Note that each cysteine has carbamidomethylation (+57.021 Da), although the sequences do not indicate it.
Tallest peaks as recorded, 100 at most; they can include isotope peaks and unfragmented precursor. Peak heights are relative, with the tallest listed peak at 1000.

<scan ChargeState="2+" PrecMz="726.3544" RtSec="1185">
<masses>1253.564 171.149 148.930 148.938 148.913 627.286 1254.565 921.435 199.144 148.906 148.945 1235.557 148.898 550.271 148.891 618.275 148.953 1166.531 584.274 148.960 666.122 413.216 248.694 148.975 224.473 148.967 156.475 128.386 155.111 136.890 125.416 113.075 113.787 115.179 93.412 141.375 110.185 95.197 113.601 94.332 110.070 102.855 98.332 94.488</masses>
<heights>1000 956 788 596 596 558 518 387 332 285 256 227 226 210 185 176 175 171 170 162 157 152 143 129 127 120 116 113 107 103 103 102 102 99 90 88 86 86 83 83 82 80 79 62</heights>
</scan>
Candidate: VVSGSTGWQHEHK
P(correct): 0.90
Elemental formula: C63H94N20O20
Calculated mass: 1450.6953 Da
Precursor mass error: -0.7 ppm
Matched intensity: 46%
Bond coverage: 5 of 12
Observed mass: 1450.694 Da
Assignments:
413.216 → y3 +EHK
550.271 → y4 +H
921.435 → y7 +GWQ
1166.531 → y10 +GST
1253.564 → y11 +S
627.286 → y11^2+
199.144 → b2 +VV
1235.557 → y11-H2O
618.275 → y11-H2O^2+
171.149 → a2
110.070 → imm(H)
1254.565 → y11 isotope

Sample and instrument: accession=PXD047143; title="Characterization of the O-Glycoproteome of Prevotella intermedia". Sample source (organism): Prevotella intermedia ATCC 25611 = DSM 20706. Conditions of this sample: strain: ATCC 25611. The digest was prepared with trypsin. Acquisition instrument: Orbitrap Fusion Lumos.